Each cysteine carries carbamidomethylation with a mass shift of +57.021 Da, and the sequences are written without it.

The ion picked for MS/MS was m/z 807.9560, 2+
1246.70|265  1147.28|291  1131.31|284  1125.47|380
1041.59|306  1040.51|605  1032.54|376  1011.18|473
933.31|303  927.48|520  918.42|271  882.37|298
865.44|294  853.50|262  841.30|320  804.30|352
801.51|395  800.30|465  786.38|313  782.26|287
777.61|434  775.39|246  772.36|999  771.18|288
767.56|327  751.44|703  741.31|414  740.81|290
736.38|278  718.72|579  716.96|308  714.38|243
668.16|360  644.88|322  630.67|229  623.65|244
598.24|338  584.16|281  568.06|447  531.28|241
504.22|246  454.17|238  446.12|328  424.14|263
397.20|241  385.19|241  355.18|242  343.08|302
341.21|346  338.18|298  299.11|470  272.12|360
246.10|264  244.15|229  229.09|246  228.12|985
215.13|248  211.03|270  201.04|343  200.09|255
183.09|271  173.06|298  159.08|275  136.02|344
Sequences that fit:
* VQAATLINSQ[Deamidated]AASLVK (fair)
* VQAATLIN[Deamidated]SQAASLVK (speculative)
The site of the modification is ambiguous.
Source protein: Allophycocyanin, beta subunit (Tery_3835, Q10XZ6)
Species: Trichodesmium erythraeum
Neutral mass: 1613.897 Da
Assignments under the best match: a2 (200.09); b2-NH3 (211.03); b2 (228.12); y2 (246.10); b3 (299.11); y3-H2O (341.21); y4 (446.12); b5-NH3 (454.17); b6 (584.16); y12^2 (623.65); y8 (804.30); y9 (918.42)

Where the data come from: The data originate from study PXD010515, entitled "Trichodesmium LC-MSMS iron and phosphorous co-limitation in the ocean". Sampled organism(s): Trichodesmium erythraeum IMS101. Sample details: strain: IMS101. Enzyme used for proteolysis: trypsin. Measured on Orbitrap Fusion. Fragment masses are of low resolution, good to about 0.5 m/z.